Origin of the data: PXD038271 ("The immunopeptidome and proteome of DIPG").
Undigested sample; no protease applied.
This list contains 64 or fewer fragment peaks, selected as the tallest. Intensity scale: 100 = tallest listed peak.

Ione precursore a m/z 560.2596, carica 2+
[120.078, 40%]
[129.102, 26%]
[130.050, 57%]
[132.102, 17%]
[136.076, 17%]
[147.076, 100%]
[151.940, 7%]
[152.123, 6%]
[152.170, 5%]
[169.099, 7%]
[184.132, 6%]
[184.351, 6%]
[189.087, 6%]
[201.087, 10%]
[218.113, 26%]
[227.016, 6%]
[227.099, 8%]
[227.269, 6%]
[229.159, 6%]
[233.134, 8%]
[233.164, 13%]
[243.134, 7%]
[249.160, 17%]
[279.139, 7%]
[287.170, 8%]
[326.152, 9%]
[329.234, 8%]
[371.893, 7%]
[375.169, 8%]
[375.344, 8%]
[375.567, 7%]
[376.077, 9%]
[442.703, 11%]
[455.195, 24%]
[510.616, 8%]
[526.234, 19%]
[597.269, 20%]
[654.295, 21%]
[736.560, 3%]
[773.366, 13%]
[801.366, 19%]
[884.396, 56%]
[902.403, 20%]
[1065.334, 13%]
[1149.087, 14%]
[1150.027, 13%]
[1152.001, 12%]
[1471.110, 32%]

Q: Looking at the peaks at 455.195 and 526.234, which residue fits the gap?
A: Here the gap is 71.039, a match for alanine (A) with its residue mass of 71.037.

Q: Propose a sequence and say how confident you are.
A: PPMEAAGFTAQ
Conf.: 99%

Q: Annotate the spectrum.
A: 120.078 immonium F | 130.050 y1-NH3 | 147.076 y1 | 201.087 y2-NH3 | 218.113 y2 | 326.152 b3 | 455.195 b4 | 526.234 b5 | 597.269 b6 | 654.295 b7 | 773.366 a8 | 801.366 b8 | 884.396 b9-H2O | 902.403 b9

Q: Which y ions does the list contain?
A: y1 and y2.

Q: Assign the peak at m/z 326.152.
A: At m/z 326.152: b3, corresponding to the first 3 residues (PPM), charge 1+.